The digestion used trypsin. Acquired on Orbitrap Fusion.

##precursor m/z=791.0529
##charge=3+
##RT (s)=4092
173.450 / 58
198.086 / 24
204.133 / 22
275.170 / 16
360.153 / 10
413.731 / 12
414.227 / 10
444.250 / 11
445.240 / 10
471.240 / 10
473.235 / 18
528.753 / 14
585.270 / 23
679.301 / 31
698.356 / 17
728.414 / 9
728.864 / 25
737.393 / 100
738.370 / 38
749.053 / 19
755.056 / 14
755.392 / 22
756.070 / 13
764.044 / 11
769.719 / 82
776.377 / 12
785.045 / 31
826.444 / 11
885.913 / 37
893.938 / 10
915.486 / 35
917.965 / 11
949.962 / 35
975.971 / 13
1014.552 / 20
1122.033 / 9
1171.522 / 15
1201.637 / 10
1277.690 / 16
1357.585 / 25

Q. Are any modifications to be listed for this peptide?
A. Yes. Modification entry: oxidation on M20.

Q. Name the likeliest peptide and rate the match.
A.
1. TGSNLKGSGLVGEDDDKLYM[Oxidation]AGK (0.99)

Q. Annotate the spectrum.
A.
204.13 → y2
275.17 → y3
360.15 → b4
413.73 → y7++
445.24 → a5
471.24 → y8++
473.24 → b5
528.75 → y9++
585.27 → y5
679.30 → y12++
698.36 → y6
769.72 → parent-CH4SO+++
776.38 → y14-H2O++
785.05 → parent-H2O+++
826.44 → y7
885.91 → y17++
893.94 → b18++
915.49 → b10
917.97 → y18-CH4SO++
949.96 → y18++
1014.55 → b11
1171.52 → y10
1357.59 → y12

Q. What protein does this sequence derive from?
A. Cell wall-binding repeat protein (CLOSTASPAR_06705, C0DBP8, [Clostridium] asparagiforme), residues 380 to 402.

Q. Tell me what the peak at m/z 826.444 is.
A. The m/z 826.444 peak is y7, meaning the last 7 residues (KLYMAGK), charge 1+.

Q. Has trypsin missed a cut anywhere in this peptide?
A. Yes, 2; the enzyme did not cut after K6 and K17.